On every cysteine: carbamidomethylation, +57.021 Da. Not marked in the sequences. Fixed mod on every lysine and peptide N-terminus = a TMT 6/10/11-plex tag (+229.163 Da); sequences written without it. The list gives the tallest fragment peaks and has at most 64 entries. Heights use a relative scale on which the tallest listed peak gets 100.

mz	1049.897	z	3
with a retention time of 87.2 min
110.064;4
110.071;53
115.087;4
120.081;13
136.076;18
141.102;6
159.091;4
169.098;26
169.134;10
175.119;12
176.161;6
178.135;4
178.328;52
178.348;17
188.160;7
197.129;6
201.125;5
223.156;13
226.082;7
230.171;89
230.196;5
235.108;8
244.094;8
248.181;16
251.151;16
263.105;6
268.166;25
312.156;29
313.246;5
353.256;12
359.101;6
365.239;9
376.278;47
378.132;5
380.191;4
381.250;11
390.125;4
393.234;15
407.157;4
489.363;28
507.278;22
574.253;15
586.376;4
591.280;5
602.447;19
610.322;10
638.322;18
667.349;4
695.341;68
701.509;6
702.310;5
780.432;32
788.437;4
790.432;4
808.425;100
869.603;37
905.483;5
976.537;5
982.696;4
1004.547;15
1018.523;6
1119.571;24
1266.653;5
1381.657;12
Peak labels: [(808.43, "b5"), (230.17, "tag ion"), (695.34, "b4"), (110.07, "imm. H"), (376.28, "y1"), (869.60, "y6"), (780.43, "a5"), (312.16, "internal-PVD"), (489.36, "y2"), (169.10, "internal-PA"), (268.17, "internal-GLP"), (1119.57, "b8"), (507.28, "b2"), (602.45, "y3"), (136.08, "imm. Y"), (638.32, "b3"), (251.15, "internal-LH"), (1004.55, "b7"), (574.25, "internal-PVDFD"), (393.23, "b1"), (223.16, "internal-LH-CO"), (120.08, "imm. F"), (1381.66, "b10"), (381.25, "internal-LPAV"), (169.13, "internal-PV-CO"), (610.32, "a3"), (365.24, "a1"), (244.09, "internal-DQ"), (235.11, "internal-DF-CO"), (197.13, "internal-PV"), (263.11, "internal-DF"), (701.51, "y4"), (141.10, "internal-PA-CO"), (378.13, "internal-DFD"), (905.48, "b6"), (702.31, "internal-PVDFDQ"), (1266.65, "b9"), (982.70, "y7"), (667.35, "a4"), (407.16, "internal-DQY")]
Assignment: YNMGLPVDFDQYNELHLPAVILK (prob. 0.90)
Modified residues: only the fixed ones
Elemental formula: C141[13C]8H229N31[15N]2O39S
Monoisotopic mass: 3146.6880 Da
Cleavages seen: 16 of 22
Protein: Rho GTPase-activating protein 1 (ARHGAP1, Q07960)
Residues: 297-319
Neutral mass: 3146.669 Da
Order taken from the database: Q11-H16, P18-A19

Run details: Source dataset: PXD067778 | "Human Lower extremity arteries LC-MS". Organism: Homo sapiens. Experimental condition: material: lower extremity artery. The digest was prepared with trypsin. Fragmentation: HCD; instrument: TripleTOF 5600.